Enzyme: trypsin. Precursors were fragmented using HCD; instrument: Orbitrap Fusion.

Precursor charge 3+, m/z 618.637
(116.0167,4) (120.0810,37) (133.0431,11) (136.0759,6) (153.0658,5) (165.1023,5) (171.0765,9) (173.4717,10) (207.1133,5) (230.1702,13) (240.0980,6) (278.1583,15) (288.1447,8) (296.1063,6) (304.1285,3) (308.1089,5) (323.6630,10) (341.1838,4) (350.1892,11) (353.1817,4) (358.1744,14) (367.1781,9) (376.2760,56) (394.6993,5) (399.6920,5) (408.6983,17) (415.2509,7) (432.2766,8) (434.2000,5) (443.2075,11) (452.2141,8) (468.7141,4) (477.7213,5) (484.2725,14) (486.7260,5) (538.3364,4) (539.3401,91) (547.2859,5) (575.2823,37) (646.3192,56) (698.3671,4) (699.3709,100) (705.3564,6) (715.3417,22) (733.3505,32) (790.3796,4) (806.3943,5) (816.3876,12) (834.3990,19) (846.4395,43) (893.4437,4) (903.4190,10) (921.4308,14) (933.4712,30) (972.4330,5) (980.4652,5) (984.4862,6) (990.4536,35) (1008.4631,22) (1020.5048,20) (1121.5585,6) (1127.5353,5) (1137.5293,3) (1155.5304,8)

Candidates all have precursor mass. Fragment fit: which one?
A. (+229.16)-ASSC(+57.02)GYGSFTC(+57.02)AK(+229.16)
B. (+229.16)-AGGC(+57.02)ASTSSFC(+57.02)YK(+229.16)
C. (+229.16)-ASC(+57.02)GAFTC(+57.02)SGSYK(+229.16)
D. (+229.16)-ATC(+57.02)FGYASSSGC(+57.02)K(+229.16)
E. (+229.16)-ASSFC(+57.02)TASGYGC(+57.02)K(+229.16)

B; (+229.16)-AGGC(+57.02)ASTSSFC(+57.02)YK(+229.16). Per candidate, the matched b and y ions number 1 for A, 16 for B, 2 for C, 1 for D and 1 for E.

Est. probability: 99%
Peak annotations: {"376.2760": "y1", "539.3401": "y2", "699.3709": "y3", "350.1892": "y3 2+", "846.4395": "y4", "933.4712": "y5", "1020.5048": "y6", "1121.5585": "y7", "415.2509": "b3", "575.2823": "b4", "646.3192": "b5", "733.3505": "b6", "834.3990": "b7", "921.4308": "b8", "1008.4631": "b9", "1155.5304": "b10", "715.3417": "b6-H2O", "816.3876": "b7-H2O", "903.4190": "b8-H2O", "990.4536": "b9-H2O", "1137.5293": "b10-H2O", "547.2859": "a4", "705.3564": "a6", "980.4652": "a9", "1127.5353": "a10", "308.1089": "FC(+57.02) internal", "120.0810": "imm(F)", "133.0431": "imm(C(cam))", "136.0759": "imm(Y)", "230.1702": "cleaved tag"}